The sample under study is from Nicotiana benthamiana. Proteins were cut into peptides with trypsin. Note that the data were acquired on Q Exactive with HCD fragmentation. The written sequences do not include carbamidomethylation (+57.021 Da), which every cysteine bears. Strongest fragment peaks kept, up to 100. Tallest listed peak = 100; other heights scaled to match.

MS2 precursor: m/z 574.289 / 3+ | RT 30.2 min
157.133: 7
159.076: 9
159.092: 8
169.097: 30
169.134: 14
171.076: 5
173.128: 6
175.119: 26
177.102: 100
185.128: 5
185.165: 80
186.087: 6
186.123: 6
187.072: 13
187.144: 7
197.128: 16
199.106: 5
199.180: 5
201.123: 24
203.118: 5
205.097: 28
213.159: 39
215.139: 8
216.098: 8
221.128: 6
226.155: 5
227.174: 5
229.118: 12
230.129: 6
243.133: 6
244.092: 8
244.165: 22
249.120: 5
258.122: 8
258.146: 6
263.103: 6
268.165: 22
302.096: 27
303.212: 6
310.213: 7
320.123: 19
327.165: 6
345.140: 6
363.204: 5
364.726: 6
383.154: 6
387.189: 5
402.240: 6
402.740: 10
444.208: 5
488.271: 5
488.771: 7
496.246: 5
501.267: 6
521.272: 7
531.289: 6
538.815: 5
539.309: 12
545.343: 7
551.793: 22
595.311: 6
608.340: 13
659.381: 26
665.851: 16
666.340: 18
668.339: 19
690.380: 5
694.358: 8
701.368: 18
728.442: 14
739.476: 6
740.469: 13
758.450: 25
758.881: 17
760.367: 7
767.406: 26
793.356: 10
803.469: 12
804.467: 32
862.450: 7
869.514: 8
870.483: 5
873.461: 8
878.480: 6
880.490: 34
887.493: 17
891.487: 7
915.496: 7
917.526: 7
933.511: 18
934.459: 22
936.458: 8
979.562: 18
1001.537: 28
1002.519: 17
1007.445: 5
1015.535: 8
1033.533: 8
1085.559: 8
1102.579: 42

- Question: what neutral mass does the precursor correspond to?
  That works out to 1719.845 Da: (m/z − 1.00728) × 3.

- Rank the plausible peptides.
  GFDADITNEVNEIKR
Posterior probability: 99%

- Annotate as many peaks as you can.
  175.12 = y1; 177.10 = a2; 205.10 = b2; 302.10 = internal-DAD; 303.21 = y2; 320.12 = b3; 345.14 = internal-TNE; 444.21 = internal-DITN; 501.27 = y8(2+); 545.34 = y4; 551.79 = y9(2+); 608.34 = y10(2+); 659.38 = y5; 665.85 = y11(2+); 701.37 = y12(2+); 758.45 = y6; 758.88 = y13(2+); 887.49 = y7; 1001.54 = y8; 1085.56 = y9-NH3; 1102.58 = y9

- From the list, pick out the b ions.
  b2 and b3.

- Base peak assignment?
  m/z 177.102: a2, the first 2 residues (GF), charge 1+, minus CO.

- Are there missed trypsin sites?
  Missed cleavage count: 1; located after K14.